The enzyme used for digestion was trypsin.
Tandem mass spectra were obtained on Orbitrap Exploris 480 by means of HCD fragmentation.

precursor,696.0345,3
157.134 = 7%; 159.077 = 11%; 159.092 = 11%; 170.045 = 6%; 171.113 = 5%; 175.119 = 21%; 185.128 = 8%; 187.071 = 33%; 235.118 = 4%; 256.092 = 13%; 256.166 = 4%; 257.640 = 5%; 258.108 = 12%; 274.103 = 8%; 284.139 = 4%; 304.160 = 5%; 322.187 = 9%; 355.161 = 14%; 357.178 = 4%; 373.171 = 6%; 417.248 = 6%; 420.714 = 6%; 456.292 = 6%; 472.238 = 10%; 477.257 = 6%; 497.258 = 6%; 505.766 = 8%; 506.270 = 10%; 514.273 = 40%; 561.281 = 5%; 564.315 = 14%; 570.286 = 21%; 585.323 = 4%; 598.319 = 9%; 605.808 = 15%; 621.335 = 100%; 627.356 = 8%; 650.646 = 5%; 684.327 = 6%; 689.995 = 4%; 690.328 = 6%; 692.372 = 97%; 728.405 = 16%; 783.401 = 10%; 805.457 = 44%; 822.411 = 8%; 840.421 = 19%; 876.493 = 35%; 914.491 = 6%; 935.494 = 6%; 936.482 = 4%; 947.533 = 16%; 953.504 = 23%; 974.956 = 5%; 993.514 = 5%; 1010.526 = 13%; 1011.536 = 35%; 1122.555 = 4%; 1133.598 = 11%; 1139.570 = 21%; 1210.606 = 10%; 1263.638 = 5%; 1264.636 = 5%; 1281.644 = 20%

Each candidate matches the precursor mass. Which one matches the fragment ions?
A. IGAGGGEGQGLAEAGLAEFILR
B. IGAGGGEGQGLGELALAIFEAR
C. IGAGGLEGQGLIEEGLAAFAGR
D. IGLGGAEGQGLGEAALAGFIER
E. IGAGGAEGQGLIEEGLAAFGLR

IGLGGAEGQGLGEAALAGFIER, labeled D. The b and y ion matches total 2 for A, 2 for B, 7 for C, 19 for D and 2 for E.

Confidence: 0.99
Ions assigned:
157.134 AL-28 internal
159.077 EG-28 internal
171.113 b(2)
175.119 y(1)
185.128 AL internal
187.071 EG internal
256.166 AAL internal
258.108 GAE internal
304.160 y(2)
357.178 GLGE internal
417.248 y(3)
564.315 y(4)
598.319 b(7)
621.335 y(5)
692.372 y(6)
783.401 b(9)
805.457 y(7)
822.411 b(10)-18
840.421 b(10)
876.493 y(8)
935.494 b(11)-18
936.482 b(11)-17
947.533 y(9)
953.504 b(11)
1010.526 b(12)
1133.598 y(11)
1139.570 b(13)
1210.606 b(14)
1263.638 b(15)-18
1264.636 b(15)-18 isotope
1281.644 b(15)